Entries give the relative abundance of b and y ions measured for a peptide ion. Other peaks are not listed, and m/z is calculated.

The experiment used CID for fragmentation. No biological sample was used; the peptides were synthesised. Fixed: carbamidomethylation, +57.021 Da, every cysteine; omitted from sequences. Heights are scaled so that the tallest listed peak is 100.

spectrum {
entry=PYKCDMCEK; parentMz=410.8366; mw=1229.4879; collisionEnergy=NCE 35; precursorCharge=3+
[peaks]
147.113 -> 12 "y1"
195.113 -> 2 "b3^2"
261.123 -> 11 "b2"
275.128 -> 6 "b4^2"
276.155 -> 5 "y2"
284.117 -> 6 "y4^2"
332.642 -> 34 "b5^2"
341.630 -> 6 "y5^2"
389.218 -> 48 "b3"
398.162 -> 46 "b6^2"
421.646 -> 9 "y6^2"
436.186 -> 19 "y3"
478.177 -> 12 "b7^2"
485.693 -> 30 "y7^2"
542.698 -> 22 "b8^2"
549.249 -> 11 "b4"
567.227 -> 100 "y4"
664.276 -> 4 "b5"
682.253 -> 6 "y5"
842.284 -> 10 "y6"
}

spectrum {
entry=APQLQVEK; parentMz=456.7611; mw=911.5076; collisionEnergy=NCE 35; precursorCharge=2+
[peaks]
147.113 -> 2 "y1"
169.097 -> 4 "b2"
276.155 -> 4 "y2"
297.156 -> 2 "b3"
372.716 -> 6 "y6^2"
375.224 -> 6 "y3"
410.240 -> 3 "b4"
421.243 -> 100 "y7^2"
503.282 -> 7 "y4"
538.298 -> 2 "b5"
616.366 -> 16 "y5"
637.367 -> 3 "b6"
744.425 -> 18 "y6"
766.409 -> 4 "b7"
841.478 -> 1 "y7"
}

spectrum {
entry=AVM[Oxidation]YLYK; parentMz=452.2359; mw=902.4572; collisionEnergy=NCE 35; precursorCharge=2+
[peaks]
147.113 -> 2 "y1"
171.113 -> 15 "b2"
310.176 -> 17 "y2"
318.148 -> 13 "b3"
367.183 -> 9 "y5^2"
416.717 -> 11 "y6^2"
423.260 -> 3 "y3"
481.212 -> 4 "b4"
586.324 -> 31 "y4"
594.296 -> 12 "b5"
733.359 -> 100 "y5"
757.359 -> 9 "b6"
832.427 -> 2 "y6"
}

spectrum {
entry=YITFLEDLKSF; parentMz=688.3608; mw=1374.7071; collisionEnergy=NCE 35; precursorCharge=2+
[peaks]
253.118 -> 79 "y2"
277.155 -> 5 "b2"
305.166 -> 2 "y5^2"
378.202 -> 2 "b3"
381.213 -> 49 "y3"
426.229 -> 2 "y7^2"
494.297 -> 37 "y4"
499.763 -> 4 "y8^2"
525.271 -> 4 "b4"
550.287 -> 3 "y9^2"
562.305 -> 8 "b9^2"
605.821 -> 84 "b10^2"
606.829 -> 31 "y10^2"
609.324 -> 100 "y5"
638.355 -> 7 "b5"
767.397 -> 32 "b6"
851.451 -> 3 "y7"
882.424 -> 25 "b7"
995.508 -> 60 "b8"
998.519 -> 1 "y8"
1123.603 -> 83 "b9"
1210.635 -> 43 "b10"
}

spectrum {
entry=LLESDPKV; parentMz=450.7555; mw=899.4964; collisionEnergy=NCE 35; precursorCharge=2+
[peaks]
227.175 -> 38 "b2"
246.181 -> 1 "y2"
337.671 -> 1 "y6^2"
343.234 -> 95 "y3"
356.218 -> 9 "b3"
392.216 -> 12 "b7^2"
394.213 -> 2 "y7^2"
443.250 -> 2 "b4"
458.261 -> 1 "y4"
545.293 -> 19 "y5"
558.277 -> 57 "b5"
655.330 -> 1 "b6"
674.336 -> 100 "y6"
783.425 -> 5 "b7"
787.420 -> 6 "y7"
}

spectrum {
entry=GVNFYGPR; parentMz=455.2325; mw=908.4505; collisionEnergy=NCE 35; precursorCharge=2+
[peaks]
157.097 -> 18 "b2"
175.119 -> 1 "y1"
271.140 -> 17 "b3"
272.172 -> 18 "y2"
329.193 -> 73 "y3"
377.188 -> 87 "y6^2"
418.208 -> 38 "b4"
492.257 -> 79 "y4"
581.272 -> 45 "b5"
638.293 -> 11 "b6"
639.325 -> 41 "y5"
753.368 -> 100 "y6"
}

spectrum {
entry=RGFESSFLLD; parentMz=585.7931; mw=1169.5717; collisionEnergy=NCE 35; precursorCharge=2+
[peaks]
247.129 -> 6 "y2"
360.213 -> 2 "y3"
462.732 -> 27 "b8^2"
490.241 -> 1 "b4"
507.281 -> 1 "y4"
519.274 -> 100 "b9^2"
577.273 -> 1 "b5"
664.305 -> 2 "b6"
811.373 -> 7 "b7"
924.457 -> 34 "b8"
1037.542 -> 1 "b9"
}

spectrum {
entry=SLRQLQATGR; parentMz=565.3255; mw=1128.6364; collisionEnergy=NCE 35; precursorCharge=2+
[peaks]
175.119 -> 12 "y1"
201.123 -> 12 "b2"
232.140 -> 8 "y2"
299.687 -> 4 "b5^2"
323.188 -> 4 "y6^2"
333.188 -> 20 "y3"
357.224 -> 36 "b3"
387.217 -> 16 "y7^2"
404.225 -> 40 "y4"
465.267 -> 16 "y8^2"
485.283 -> 12 "b4"
521.809 -> 20 "y9^2"
532.284 -> 72 "y5"
598.367 -> 20 "b5"
645.368 -> 52 "y6"
726.426 -> 48 "b6"
773.426 -> 100 "y7"
797.463 -> 32 "b7"
898.510 -> 24 "b8"
929.528 -> 24 "y8"
955.532 -> 40 "b9"
}

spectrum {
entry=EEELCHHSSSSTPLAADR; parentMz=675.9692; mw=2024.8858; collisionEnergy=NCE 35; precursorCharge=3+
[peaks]
259.092 -> 1 "b2"
321.682 -> 20 "y6^2"
361.183 -> 3 "y3"
372.206 -> 1 "y7^2"
388.135 -> 1 "b3"
432.220 -> 13 "y4"
459.238 -> 3 "y9^2"
468.187 -> 4 "b7^2"
502.754 -> 11 "y10^2"
511.703 -> 4 "b8^2"
545.304 -> 9 "y5"
546.270 -> 15 "y11^2"
555.219 -> 8 "b9^2"
598.735 -> 7 "b10^2"
614.799 -> 13 "y12^2"
642.357 -> 100 "y6"
661.250 -> 8 "b5"
692.775 -> 10 "b12^2"
743.405 -> 10 "y7"
763.344 -> 16 "y14^2"
797.844 -> 2 "b14^2"
798.309 -> 4 "b6"
819.886 -> 12 "y15^2"
830.437 -> 10 "y8"
833.362 -> 2 "b15^2"
868.881 -> 1 "b16^2"
884.408 -> 17 "y16^2"
917.469 -> 23 "y9"
926.394 -> 9 "b17^2"
935.368 -> 3 "b7"
1004.501 -> 9 "y10"
1091.533 -> 4 "y11"
1228.592 -> 1 "y12"
1384.543 -> 1 "b12"
}

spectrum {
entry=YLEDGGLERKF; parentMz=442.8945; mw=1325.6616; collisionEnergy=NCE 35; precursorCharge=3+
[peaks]
166.086 -> 3 "y1"
277.155 -> 19 "b2"
403.730 -> 16 "y7^2"
406.197 -> 1 "b3"
450.282 -> 2 "y3"
461.243 -> 9 "y8^2"
517.251 -> 15 "b9^2"
521.224 -> 2 "b4"
525.764 -> 100 "y9^2"
579.325 -> 4 "y4"
581.299 -> 6 "b10^2"
582.306 -> 36 "y10^2"
}